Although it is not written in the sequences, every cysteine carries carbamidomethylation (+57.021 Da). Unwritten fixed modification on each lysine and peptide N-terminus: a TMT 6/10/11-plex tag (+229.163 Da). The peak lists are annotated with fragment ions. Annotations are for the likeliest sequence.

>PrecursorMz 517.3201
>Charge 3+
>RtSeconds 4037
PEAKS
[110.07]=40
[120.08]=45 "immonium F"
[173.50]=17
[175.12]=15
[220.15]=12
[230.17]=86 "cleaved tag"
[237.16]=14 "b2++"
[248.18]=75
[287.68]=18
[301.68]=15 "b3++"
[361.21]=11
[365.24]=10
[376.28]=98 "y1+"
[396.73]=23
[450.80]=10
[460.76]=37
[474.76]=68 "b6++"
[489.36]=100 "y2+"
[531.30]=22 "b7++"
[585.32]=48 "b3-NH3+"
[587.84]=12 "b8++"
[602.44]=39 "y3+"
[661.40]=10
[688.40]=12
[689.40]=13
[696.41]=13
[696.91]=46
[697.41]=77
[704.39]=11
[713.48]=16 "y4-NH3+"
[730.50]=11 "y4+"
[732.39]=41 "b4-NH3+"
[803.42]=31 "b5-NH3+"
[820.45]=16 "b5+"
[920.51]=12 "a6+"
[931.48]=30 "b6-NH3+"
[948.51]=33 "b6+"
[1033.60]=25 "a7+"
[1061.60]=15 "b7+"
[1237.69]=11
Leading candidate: SREFAQIIK - 0.99
PTMs: only the fixed ones
Molecular formula: C65[13C]8H122N16[15N]2O18
Calculated mass: 1548.9394 Da
Precursor mass error: -0.6 ppm
Matched intensity: 63%
Cleavages seen: 6 of 8
Measured neutral mass: 1548.938 Da

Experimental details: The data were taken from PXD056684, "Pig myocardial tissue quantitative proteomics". Sample origin: Sus scrofa domesticus. Recorded for this sample: strain: Large White; material: myocardial tissue. Digested with trypsin. Acquisition: HCD on Orbitrap Fusion.